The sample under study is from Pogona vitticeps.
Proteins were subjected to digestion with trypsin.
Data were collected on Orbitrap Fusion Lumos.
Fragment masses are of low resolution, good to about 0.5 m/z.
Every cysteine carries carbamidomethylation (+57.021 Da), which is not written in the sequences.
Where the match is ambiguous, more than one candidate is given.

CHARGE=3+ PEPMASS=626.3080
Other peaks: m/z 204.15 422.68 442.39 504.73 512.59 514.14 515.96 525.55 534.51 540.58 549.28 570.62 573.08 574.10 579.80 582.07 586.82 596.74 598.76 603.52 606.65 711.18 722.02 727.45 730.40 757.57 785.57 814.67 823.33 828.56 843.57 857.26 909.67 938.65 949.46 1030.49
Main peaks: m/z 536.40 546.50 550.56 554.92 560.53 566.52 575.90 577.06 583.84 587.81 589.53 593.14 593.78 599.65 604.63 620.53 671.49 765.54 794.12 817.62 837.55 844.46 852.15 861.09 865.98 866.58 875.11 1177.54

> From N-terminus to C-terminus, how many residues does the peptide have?
It has 18 residues.

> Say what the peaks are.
{"204.15": "y2", "536.40": "y6", "575.90": "y11^2", "620.53": "parent-18^3", "671.49": "b12^2", "722.02": "b13^2", "727.45": "b7", "765.54": "b14^2", "794.12": "b15^2", "817.62": "y16^2", "828.56": "b16-18^2", "837.55": "b16^2", "852.15": "y17-18^2", "861.09": "y17^2", "865.98": "b17^2", "866.58": "y9 or b8-17"}

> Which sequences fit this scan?
RSPASIDRQNTDTSGSGK
Assignment confidence: 0.99
Not ruled out: none in contention

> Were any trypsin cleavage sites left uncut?
Yes; the enzyme missed 2, after R1 and R8.

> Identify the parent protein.
Signal-induced proliferation-associated 1-like protein 1 (SIPA1L1, A0A6J0TD81), residues 1179 to 1196.

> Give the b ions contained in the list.
b7, b12, b13, b14, b15, b16 and b17.

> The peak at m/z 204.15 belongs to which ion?
The identity of the m/z 204.15 peak is y2: the last 2 residues (GK), charge 1+.